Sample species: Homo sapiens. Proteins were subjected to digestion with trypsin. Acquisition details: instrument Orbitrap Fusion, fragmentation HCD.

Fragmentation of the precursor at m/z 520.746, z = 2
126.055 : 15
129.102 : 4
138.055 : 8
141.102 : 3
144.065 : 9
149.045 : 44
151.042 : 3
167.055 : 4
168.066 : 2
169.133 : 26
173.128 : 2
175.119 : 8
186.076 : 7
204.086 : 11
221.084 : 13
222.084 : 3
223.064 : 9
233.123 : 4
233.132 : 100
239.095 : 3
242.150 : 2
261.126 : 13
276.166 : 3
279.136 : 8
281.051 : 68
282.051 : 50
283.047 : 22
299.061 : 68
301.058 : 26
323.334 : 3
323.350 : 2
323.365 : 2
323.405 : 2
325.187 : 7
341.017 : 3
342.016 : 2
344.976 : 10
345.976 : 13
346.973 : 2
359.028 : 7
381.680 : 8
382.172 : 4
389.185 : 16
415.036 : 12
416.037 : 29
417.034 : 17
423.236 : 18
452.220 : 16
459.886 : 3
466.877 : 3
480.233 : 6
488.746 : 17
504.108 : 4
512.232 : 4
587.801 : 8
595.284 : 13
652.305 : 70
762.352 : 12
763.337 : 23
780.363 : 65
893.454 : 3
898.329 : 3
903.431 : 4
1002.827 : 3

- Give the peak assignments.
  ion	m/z
y1	175.119
a2	233.132
b2	261.126
y2	276.166
b3-CH4SO	325.187
y7-H2O²⁺	381.680
y7-NH3²⁺	382.172
b3	389.185
y3	423.236
p-CH4SO²⁺	488.746
p-NH3²⁺	512.232
y5	595.284
y6	652.305
y7-H2O	762.352
y7-NH3	763.337
y7	780.363
y8	893.454

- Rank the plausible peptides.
  1. M[Oxidation]IQGGDFTR, confident

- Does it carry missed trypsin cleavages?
  None.

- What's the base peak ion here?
  You are looking at a2 at m/z 233.132, which corresponds to the first 2 residues (MI), charge 1+, minus CO.